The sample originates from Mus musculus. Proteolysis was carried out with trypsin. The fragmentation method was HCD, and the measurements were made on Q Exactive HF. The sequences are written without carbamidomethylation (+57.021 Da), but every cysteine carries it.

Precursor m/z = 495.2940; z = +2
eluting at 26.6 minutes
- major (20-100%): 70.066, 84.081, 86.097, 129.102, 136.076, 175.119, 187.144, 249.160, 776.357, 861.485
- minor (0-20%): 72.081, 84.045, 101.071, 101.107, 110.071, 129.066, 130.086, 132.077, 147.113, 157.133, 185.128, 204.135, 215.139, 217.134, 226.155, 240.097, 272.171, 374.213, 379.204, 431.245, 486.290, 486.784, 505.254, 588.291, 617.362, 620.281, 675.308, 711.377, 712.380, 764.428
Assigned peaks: 175.119: y1+, 617.362: y5+, 764.428: y6+, 861.485: y7+, 431.245: y7++, 226.155: b2+, 101.107: a1+, 486.290: p-H2O++, 486.784: p-NH3++, 70.066: P immonium, 72.081: V immonium, 84.045: E-H2O immonium, 84.081: K-NH3 immonium, 86.097: L/I immonium
Top candidate: KPFTEVIR, 99%
Modifications: none; Share of listed intensity explained: 45%; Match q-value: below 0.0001; Measured neutral mass: 988.573 Da